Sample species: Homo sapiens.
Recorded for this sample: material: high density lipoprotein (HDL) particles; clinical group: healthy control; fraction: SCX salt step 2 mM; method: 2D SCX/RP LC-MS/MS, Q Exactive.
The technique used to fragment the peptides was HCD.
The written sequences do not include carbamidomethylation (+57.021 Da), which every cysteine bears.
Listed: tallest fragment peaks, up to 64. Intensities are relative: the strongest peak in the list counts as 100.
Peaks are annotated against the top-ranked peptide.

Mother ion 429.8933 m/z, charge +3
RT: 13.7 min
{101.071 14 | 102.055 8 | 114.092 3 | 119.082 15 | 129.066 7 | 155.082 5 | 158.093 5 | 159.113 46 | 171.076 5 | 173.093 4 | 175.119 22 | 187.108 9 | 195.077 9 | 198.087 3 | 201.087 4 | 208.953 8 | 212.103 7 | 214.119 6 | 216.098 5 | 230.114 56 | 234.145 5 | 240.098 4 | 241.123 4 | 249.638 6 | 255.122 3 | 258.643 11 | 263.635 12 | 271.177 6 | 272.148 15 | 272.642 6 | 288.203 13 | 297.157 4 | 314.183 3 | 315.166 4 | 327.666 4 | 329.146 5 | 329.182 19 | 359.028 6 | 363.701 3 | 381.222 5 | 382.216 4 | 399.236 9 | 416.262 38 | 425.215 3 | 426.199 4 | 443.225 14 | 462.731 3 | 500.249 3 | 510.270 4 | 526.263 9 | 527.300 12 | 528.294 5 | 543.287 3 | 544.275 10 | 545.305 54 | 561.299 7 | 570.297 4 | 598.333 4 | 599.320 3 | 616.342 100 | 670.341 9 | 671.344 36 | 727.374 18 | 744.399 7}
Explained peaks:
y1 175.119
y2 288.203
y3 416.262
y4 545.305
y5 616.342
y6 744.399
b2 230.114
b3 329.182
b4 443.225
b5 544.275
y1-NH3 158.093
y2-NH3 271.177
y3-NH3 399.236
y4-H2O 527.300
y5-H2O 598.333
y5-NH3 599.320
y6-NH3 727.374
y6-H2O++ 363.701
b2-H2O 212.103
b4-H2O 425.215
b4-NH3 426.199
b5-H2O 526.263
internal AE-CO 173.093
internal NT-H2O 198.087
internal AE 201.087
internal VN 214.119
internal NT 216.098
internal VNT-H2O 297.157
internal VNT 315.166
internal QAE 329.146
imm Q 101.071
imm E 102.055
Putative IDs:
- TQVNTQAEQLR - very high, 99%
PTMs: none
Monoisotopic mass: 1286.6579 Da
Precursor mass error: +0.1 ppm
Intensity explained: 64%
Bond coverage: 9 of 10
Precursor neutral mass: 1286.658 Da
Stretches of unproven order: T1-Q2